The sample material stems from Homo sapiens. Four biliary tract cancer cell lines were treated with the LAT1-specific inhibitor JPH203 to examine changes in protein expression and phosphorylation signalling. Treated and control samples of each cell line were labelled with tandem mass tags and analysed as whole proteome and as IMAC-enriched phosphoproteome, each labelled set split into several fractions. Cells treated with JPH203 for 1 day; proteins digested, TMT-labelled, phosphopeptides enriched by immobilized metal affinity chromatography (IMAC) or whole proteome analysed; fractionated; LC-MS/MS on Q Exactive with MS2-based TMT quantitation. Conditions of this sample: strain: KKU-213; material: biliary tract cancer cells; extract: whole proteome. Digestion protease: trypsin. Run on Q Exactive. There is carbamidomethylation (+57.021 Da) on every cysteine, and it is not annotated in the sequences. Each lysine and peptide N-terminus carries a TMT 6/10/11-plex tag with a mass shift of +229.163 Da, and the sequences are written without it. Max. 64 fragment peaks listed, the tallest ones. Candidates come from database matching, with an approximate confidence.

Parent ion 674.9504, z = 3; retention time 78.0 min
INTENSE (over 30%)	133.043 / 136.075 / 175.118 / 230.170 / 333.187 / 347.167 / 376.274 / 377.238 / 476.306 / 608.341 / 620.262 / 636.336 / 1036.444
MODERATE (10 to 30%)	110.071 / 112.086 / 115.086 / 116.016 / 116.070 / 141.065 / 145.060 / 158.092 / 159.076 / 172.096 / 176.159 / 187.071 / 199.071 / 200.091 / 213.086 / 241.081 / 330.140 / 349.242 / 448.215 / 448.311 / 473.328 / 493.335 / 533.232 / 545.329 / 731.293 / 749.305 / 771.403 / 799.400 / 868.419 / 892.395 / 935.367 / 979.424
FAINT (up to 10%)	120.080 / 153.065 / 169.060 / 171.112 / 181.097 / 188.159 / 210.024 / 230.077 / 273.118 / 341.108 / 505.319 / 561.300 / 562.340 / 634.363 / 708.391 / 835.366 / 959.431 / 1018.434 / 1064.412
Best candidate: FVCYCEGEESGEGDR
Estimated confidence: 0.99
Mods: only the fixed ones
Elemental formula: C80[13C]4H124N21[15N]O32S2
Calculated mass: 2021.8298 Da
Precursor error: -0.2 ppm
Intensity explained: 64%
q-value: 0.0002
Source protein: Protein PAXX (PAXX, Q9BUH6)
Protein positions: 20-34
Species: Homo sapiens
Measured neutral mass: 2021.829 Da
Stretches of unproven order: G7-E8, G11-E12, G13-D14
Assigned peaks:
| m/z | ion |
|---|---|
| 112.086 | immonium R-NH3 |
| 120.080 | immonium F |
| 133.043 | immonium C(cam) |
| 136.075 | immonium Y |
| 145.060 | int. SG |
| 158.092 | y1-NH3+ |
| 159.076 | int. EG-CO |
| 169.060 | int. EG-H2O |
| 175.118 | y1+ |
| 187.071 | int. EG |
| 230.170 | tag ion |
| 273.118 | y2-NH3+ |
| 330.140 | y3-NH3+ |
| 347.167 | y3+ |
| 349.242 | a1+ |
| 377.238 | b1+ |
| 448.311 | a2+ |
| 476.306 | b2+ |
| 533.232 | y5+ |
| 608.341 | a3+ |
| 620.262 | y6+ |
| 636.336 | b3+ |
| 731.293 | y7-H2O+ |
| 749.305 | y7+ |
| 771.403 | a4+ |
| 799.400 | b4+ |
| 935.367 | y9+ |
| 959.431 | b5+ |
| 1064.412 | y10+ |